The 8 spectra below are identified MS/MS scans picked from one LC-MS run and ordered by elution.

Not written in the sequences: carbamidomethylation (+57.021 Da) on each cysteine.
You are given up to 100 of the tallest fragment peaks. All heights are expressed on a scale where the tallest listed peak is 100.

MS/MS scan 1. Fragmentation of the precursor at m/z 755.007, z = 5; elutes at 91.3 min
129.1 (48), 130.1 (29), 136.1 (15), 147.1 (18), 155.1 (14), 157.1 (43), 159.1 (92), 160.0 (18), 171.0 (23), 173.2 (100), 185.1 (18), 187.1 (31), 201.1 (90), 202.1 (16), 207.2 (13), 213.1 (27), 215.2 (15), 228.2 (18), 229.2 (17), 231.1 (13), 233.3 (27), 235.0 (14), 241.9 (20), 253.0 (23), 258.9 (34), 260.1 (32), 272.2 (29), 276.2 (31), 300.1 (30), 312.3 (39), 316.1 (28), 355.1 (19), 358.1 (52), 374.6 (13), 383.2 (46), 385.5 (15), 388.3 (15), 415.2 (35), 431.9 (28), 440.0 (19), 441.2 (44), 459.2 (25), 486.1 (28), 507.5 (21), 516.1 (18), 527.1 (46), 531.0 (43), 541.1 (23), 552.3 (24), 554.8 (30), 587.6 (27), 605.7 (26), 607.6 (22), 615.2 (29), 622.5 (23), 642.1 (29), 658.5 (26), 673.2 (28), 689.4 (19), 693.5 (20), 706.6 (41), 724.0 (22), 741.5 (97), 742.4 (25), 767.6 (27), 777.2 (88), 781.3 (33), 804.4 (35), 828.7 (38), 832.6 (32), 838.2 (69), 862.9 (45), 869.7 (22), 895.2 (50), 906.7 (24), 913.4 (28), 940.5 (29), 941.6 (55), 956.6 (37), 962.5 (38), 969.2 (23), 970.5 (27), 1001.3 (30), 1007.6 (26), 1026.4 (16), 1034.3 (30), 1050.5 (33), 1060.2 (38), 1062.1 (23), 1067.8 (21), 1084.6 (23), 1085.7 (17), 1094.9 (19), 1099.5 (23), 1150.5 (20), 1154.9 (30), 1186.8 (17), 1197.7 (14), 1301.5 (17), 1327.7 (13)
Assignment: AKAEELGLTWLAEIGAHGVVAGPDSTLQSQPANAIKK, 98%
PTMs: none | Molecular formula: C167H272N46O53 | Explained intensity: 18% | From protein: Probable acetyl-CoA acetyltransferase (MSMEG_4920, A0R1Y7) | Taxon: Mycolicibacterium smegmatis
Matched peaks: y1 +K = 147.1, y3 +IK = 388.3, y4 +A = 459.2, y7 +PAN = 741.5, y8 +Q = 869.7, y9 +S = 956.6, y10 +Q = 1084.6, y11 +L = 1197.7, y13++ +ST = 693.5, y19++ = 962.5, b3++ +AKA = 136.1, b10 = 1099.5, y1-H2O = 129.1, b9 or y18++ = 913.4, imm W = 159.1, y7 iso1 = 742.4, y10 iso1 = 1085.7

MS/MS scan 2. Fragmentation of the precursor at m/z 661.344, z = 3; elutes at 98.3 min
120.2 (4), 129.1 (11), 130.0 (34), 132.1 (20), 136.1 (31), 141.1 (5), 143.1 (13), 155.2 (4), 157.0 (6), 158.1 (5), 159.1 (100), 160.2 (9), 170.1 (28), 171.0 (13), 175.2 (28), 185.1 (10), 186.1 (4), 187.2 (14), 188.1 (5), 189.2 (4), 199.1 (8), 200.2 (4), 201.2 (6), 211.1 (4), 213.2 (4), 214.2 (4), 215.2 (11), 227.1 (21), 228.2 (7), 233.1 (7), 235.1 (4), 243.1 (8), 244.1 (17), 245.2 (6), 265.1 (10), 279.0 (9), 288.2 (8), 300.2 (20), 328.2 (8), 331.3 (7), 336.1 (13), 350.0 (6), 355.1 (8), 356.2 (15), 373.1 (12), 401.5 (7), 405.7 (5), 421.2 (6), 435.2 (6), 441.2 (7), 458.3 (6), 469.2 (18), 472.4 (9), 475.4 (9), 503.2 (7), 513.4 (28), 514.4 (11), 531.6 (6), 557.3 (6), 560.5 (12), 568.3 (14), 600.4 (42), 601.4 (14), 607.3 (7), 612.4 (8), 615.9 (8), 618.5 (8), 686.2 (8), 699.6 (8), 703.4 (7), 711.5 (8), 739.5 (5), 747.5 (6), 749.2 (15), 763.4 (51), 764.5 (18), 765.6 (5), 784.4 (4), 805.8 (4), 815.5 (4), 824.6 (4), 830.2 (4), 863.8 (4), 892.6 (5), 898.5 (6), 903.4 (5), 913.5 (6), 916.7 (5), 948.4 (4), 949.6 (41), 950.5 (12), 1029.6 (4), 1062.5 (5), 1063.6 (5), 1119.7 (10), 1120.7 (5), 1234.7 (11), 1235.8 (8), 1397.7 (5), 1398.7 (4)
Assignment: WGELVYDGLWYSPLKR, 99%
PTMs: none | Molecular formula: C96H136N22O24 | Explained intensity: 47% | From protein: Argininosuccinate synthase (argG, A0QYS6) | Taxon: Mycolicibacterium smegmatis
Matched peaks: y1 +R = 175.2, y4 +PLK = 513.4, y5 +S = 600.4, y6 +Y = 763.4, y7 +W = 949.6, y7++ = 475.4, y8 +L = 1062.5, y9 +G = 1119.7, y9++ = 560.5, y10 +D = 1234.7, y11 +Y = 1397.7, y12++ +V = 749.2, y15++ +GEL = 898.5, b2 +WG = 244.1, b3 +E = 373.1, b3++ = 187.2, a4 = 458.3, a5 = 557.3, b3-H2O or y8+++ = 355.1, imm Y = 136.1, imm W = 159.1, y4 iso1 = 514.4, y5 iso1 = 601.4, y6 iso1 = 764.5, y7 iso1 = 950.5, y9 iso1 = 1120.7, y10 iso1 = 1235.8, y11 iso1 = 1398.7

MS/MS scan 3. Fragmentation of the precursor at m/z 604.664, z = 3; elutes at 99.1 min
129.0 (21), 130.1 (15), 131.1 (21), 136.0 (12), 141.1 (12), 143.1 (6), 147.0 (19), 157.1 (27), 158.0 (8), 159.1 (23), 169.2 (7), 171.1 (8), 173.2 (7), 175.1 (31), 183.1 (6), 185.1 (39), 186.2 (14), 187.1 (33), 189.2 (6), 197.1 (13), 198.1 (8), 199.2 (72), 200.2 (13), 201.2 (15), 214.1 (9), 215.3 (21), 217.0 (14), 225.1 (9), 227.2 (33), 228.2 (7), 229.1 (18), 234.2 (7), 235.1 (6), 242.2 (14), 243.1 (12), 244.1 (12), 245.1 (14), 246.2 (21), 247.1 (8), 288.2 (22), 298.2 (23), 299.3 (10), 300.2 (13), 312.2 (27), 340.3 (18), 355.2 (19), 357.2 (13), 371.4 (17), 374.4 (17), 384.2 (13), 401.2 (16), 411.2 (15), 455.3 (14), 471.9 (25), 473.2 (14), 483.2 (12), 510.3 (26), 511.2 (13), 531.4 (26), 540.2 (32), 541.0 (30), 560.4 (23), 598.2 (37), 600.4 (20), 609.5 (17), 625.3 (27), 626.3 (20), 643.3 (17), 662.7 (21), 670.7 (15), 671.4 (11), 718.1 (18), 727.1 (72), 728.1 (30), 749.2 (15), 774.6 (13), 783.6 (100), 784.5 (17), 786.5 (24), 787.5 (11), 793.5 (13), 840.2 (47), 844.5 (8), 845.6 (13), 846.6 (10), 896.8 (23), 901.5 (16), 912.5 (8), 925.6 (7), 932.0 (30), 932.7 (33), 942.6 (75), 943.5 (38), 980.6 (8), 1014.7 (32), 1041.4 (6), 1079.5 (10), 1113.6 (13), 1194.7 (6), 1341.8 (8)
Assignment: LLEDLDVLDWPEKVK, 99%
PTMs: none | Molecular formula: C84H134N18O26 | Explained intensity: 19% | From protein: Leucine--tRNA ligase (leuS, A0R7H5) | Taxon: Mycolicibacterium smegmatis
Matched peaks: y1 +K = 147.0, y2 +V = 246.2, y3 +K = 374.4, y5 +PE = 600.4, y6 +W = 786.5, y7 +D = 901.5, y8 +L = 1014.7, y9 +V = 1113.6, y11 +LD = 1341.8, y13++ +ED = 793.5, b2 +LL = 227.2, b10-H2O = 1194.7, b10-H2O++ = 598.2, a2 = 199.2, y11++ or a6 = 671.4, imm W = 159.1, y6 iso1 = 787.5

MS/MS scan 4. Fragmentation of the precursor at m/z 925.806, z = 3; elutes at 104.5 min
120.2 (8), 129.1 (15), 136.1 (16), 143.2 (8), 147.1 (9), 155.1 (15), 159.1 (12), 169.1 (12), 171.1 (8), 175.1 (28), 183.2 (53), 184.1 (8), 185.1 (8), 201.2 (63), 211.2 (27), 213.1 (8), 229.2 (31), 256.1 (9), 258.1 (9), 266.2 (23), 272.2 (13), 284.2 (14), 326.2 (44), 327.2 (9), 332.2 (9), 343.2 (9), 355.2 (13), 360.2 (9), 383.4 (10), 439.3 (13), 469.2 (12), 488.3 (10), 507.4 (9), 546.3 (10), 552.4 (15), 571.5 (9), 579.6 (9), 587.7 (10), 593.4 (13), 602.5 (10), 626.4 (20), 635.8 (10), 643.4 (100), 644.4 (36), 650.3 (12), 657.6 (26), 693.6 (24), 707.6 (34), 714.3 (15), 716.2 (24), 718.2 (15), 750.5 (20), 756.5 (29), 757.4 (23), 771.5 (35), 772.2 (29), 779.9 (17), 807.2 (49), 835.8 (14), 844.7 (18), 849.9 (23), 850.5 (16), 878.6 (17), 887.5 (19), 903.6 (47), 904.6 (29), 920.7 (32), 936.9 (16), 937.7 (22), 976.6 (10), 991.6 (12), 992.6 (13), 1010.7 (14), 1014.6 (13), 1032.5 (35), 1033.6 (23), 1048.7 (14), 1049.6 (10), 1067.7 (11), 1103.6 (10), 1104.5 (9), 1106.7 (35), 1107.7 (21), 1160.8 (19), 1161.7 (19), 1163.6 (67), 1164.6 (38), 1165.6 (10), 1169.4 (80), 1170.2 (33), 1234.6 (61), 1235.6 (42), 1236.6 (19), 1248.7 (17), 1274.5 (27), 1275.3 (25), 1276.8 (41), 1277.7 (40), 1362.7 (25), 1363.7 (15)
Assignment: DLPIPGRELDGIHQAMEFLPWANR, 99%
PTMs: none | Molecular formula: C125H191N35O35S | Explained intensity: 57% | From protein: Glutamate synthase, small subunit (MSMEG_6458, A0R683) | Taxon: Mycolicibacterium smegmatis
Matched peaks: y1 +R = 175.1, y3 +AN = 360.2, y4 +W = 546.3, y5 +P = 643.4, y6 +L = 756.5, y7 +F = 903.6, y8 +E = 1032.5, y10 +AM = 1234.6, y11 +Q = 1362.7, y12++ +H = 750.5, y14++ +GI = 835.8, y20++ = 1169.4, y22++ +PI = 1274.5, b2 +DL = 229.2, b3 +P = 326.2, b4 +I = 439.3, b6 +PG = 593.4, b8 +RE = 878.6, b9 +L = 991.6, b10 +D = 1106.7, b12 +GI = 1276.8, b13++ +H = 707.6, b14++ +Q = 771.5, b18++ = 1010.7, y2-NH3 = 272.2, y3-NH3 = 343.2, y5-NH3 = 626.4, b2-H2O = 211.2, a2 = 201.2, a8 = 850.5, y13++ or b15++ = 807.2, y9 or b11 = 1163.6, imm F = 120.2, imm W = 159.1, y5 iso1 = 644.4, y7 iso1 = 904.6, y8 iso1 = 1033.6, b10 iso1 = 1107.7, y10 iso1 = 1235.6, b12 iso1 = 1277.7, y11 iso1 = 1363.7

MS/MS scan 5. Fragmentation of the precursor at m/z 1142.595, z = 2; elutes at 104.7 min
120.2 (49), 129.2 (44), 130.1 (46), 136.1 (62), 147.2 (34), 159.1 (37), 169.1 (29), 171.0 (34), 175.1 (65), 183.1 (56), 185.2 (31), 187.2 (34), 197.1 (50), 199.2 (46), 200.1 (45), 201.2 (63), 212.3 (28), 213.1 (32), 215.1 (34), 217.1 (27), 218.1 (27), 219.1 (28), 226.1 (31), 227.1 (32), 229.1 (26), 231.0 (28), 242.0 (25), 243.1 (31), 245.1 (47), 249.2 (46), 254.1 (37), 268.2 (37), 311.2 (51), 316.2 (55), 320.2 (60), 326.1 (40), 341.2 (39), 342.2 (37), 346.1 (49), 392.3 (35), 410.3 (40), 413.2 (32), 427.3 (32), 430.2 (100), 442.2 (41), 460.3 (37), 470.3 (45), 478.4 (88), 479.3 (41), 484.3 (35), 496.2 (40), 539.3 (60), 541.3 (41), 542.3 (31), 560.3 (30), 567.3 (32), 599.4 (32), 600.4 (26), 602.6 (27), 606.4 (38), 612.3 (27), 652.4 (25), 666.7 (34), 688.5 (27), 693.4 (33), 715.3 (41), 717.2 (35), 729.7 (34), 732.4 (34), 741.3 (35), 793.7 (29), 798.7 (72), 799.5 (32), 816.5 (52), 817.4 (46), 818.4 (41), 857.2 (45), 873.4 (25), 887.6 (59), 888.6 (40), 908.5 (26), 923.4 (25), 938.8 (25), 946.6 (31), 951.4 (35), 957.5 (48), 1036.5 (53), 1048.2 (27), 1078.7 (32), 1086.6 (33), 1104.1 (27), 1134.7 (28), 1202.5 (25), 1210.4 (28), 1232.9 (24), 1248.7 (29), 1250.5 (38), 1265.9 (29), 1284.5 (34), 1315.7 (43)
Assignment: EAQVEIVEALQEFPSALPASR, 90%
PTMs: none | Molecular formula: C101H162N26O34 | Explained intensity: 18% | From protein: tRNA-2-methylthio-N(6)-dimethylallyladenosine synthase (miaB, A0QVX5) | Taxon: Mycolicibacterium smegmatis
Matched peaks: y1 +R = 175.1, y4 +PAS = 430.2, y8 = 798.7, y11 +QEF = 1202.5, y12 +L = 1315.7, b2 +EA = 201.2, b2-H2O = 183.1, b3-H2O = 311.2, b4-H2O = 410.3, b5-H2O = 539.3, b6-H2O = 652.4, imm F = 120.2, y8 iso1 = 799.5

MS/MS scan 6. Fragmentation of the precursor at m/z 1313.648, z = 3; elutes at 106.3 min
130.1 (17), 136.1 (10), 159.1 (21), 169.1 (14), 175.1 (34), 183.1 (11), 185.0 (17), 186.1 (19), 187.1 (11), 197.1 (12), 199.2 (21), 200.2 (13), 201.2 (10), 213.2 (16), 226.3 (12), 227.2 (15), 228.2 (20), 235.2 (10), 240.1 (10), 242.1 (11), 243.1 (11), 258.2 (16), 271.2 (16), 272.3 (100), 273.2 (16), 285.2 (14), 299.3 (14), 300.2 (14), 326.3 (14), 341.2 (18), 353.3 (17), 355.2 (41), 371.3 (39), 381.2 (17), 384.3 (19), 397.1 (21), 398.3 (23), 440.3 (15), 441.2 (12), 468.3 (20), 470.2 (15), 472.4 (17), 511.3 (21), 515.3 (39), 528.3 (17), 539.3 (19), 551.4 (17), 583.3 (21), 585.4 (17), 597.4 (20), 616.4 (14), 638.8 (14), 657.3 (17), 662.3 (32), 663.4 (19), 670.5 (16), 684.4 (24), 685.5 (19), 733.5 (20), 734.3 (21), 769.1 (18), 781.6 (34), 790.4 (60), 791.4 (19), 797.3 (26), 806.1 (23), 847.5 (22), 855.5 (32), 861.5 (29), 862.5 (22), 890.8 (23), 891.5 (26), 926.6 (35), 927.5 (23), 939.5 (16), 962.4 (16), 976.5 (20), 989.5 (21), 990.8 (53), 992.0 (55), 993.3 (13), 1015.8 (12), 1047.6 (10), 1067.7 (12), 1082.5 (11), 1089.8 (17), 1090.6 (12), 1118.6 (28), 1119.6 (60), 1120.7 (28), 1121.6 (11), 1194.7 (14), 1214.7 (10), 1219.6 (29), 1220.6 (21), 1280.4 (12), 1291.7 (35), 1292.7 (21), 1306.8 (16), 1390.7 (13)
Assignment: LIQLSSEFEGHPDNAAAAVLGGAVVSWTEQAGAFGGEPR, 98%
PTMs: none | Molecular formula: C174H264N48O57 | Explained intensity: 31% | From protein: Homoserine kinase (thrB, A0R219) | Taxon: Mycolicibacterium smegmatis
Matched peaks: y1 +R = 175.1, y2 +P = 272.3, y5 +GGE = 515.3, y6 +F = 662.3, y7 +A = 733.5, y8 +G = 790.4, y9 +A = 861.5, y10 +Q = 989.5, y11 +E = 1118.6, y12 +T = 1219.6, b2 +LI = 227.2, b3 +Q = 355.2, b4 +L = 468.3, b9 = 1047.6, b16++ = 855.5, b18++ +AA = 926.6, b22++ = 1089.8, y3-NH3 = 384.3, a2 = 199.2, imm W = 159.1, y8 iso1 = 791.4, y12 iso1 = 1220.6

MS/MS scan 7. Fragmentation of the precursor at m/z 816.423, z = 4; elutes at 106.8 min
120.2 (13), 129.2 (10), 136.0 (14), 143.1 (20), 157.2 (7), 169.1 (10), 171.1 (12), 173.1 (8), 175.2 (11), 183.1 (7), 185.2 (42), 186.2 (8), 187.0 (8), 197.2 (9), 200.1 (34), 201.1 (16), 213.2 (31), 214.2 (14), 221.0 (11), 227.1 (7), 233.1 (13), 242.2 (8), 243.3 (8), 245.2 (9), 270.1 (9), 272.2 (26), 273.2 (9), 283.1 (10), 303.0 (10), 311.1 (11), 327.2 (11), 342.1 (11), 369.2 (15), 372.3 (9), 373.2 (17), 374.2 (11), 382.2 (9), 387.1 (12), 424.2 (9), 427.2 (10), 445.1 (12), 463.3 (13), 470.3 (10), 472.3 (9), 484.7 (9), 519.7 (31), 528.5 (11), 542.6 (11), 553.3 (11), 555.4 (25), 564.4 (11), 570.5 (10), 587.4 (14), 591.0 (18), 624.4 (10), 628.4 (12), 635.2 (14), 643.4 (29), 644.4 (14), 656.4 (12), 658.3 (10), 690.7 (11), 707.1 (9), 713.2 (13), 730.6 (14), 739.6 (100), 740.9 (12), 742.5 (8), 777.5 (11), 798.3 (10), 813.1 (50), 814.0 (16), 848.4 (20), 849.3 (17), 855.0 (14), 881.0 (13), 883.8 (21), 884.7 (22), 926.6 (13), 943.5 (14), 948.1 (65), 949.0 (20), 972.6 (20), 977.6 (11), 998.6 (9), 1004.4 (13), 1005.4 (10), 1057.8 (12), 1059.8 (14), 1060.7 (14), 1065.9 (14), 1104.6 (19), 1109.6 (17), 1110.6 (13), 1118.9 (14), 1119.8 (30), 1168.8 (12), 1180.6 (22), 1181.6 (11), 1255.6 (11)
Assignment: VLADADAAESLAQLGAAAFPSLAHDDLLAAAQR, 99%
PTMs: none | Molecular formula: C142H228N40O48 | Explained intensity: 32% | From protein: Deoxyguanosinetriphosphate triphosphohydrolase-like protein (dgt, O52199) | Taxon: Mycolicibacterium smegmatis
Matched peaks: y1 +R = 175.2, y4 +AAQ = 445.1, y7 +LLA = 742.5, y9 +DD = 972.6, y10 +H = 1109.6, y11 +A = 1180.6, y14++ +PSL = 739.6, y15++ +F = 813.1, y19++ = 948.1, b2 +VL = 213.2, b4++ +AD = 200.1, b5 +A = 470.3, b7 +DA = 656.4, b10 +AES = 943.5, b13 +LAQ = 1255.6, y1-H2O = 157.2, a2 = 185.2, imm F = 120.2, y10 iso1 = 1110.6, y11 iso1 = 1181.6

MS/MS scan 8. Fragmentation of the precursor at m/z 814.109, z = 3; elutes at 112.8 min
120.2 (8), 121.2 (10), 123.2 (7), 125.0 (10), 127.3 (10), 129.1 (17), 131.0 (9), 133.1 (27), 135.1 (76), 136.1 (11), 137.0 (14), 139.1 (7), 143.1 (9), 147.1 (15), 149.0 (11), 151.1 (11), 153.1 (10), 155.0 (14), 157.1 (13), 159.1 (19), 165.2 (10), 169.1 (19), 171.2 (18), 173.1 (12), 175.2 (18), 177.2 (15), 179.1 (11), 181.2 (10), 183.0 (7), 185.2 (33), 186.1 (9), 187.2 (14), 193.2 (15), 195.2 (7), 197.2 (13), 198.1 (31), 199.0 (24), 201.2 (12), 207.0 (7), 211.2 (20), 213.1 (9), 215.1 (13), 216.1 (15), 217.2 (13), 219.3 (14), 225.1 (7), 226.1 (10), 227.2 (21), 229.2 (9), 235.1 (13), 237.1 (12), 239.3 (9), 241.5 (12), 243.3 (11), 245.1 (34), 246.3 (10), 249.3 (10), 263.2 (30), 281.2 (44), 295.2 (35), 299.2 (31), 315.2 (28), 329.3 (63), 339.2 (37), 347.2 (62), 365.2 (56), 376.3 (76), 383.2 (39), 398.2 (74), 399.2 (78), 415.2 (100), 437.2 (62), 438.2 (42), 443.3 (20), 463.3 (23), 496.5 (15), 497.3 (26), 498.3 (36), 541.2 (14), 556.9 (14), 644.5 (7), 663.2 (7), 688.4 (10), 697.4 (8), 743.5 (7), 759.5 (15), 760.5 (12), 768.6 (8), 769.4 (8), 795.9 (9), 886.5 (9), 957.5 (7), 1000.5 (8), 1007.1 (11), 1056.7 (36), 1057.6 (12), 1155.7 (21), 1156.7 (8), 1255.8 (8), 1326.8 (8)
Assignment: GSALVPSWVAFAVVGLLEQHFGR, 90%
PTMs: none | Molecular formula: C115H174N30O29 | Explained intensity: 16% | From protein: DNA topoisomerase 1 (topA, A0R5D9) | Taxon: Mycolicibacterium smegmatis
Matched peaks: y1 +R = 175.2, y5 = 644.5, y7 +LE = 886.5, y10 +VGL = 1155.7, y12++ +AV = 663.2, y18++ = 1007.1, b3 +GSA = 216.1, b4 +L = 329.3, y1-H2O = 157.1, y4-H2O = 498.3, b3-H2O = 198.1, a6 = 497.3, y9 or y19++ = 1056.7, imm F = 120.2, imm W = 159.1, y10 iso1 = 1156.7

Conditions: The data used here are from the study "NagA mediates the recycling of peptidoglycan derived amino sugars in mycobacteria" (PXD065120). The sample was obtained from Mycolicibacterium smegmatis. The sample: material: whole cells; medium: Middlebrook 7H9; time: mid-exponential phase (OD600 0.8); genotype: wild type. The digestion used trypsin. Spectra from Orbitrap Fusion. Fragment masses are of low resolution, good to about 0.5 m/z.